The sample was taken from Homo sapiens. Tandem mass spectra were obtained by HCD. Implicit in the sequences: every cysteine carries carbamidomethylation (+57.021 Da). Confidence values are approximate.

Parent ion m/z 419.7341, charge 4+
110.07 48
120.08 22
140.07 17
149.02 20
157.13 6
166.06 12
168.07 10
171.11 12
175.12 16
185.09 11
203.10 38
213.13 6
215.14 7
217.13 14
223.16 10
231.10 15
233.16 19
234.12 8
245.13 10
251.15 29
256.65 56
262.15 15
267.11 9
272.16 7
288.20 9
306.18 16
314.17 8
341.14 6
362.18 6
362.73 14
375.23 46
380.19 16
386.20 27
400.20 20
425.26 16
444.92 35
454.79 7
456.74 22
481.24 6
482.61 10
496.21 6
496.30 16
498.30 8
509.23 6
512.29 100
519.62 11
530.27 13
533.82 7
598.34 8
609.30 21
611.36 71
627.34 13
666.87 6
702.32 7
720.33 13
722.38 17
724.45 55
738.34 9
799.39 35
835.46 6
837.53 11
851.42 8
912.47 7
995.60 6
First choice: TEIHEASAILVHLSR, high, 99%
Formula: C73H122N22O23; Calculated mass: 1674.9053 Da; Mass error: +1.2 ppm; Matched intensity: 60%; Bonds covered: 13 of 14; Protein match: Glutamine amidotransferase-like class 1 domain-containing protein 3, mitochondrial (GATD3, P0DPI2); Residues: 58-72; Protein's organism: Homo sapiens; Residues whose order the peaks leave open: T1-E2
Annotated peaks:
175.12: y1+
262.15: y2+
375.23: y3+
512.29: y4+
256.65: y4++
611.36: y5+
306.18: y5++
724.45: y6+
362.73: y6++
837.53: y7+
454.79: y8++
995.60: y9+
498.30: y9++
533.82: y10++
598.34: y11++
666.87: y12++
444.92: y12+++
482.61: y13+++
231.10: b2+
481.24: b4+
245.13: y2-NH3+
203.10: a2+
223.16: int IH-CO
251.15: int IH
267.11: int HE
272.16: int SAI
362.18: int EIH-H2O
380.19: int EIH
509.23: int EIHE
110.07: immonium H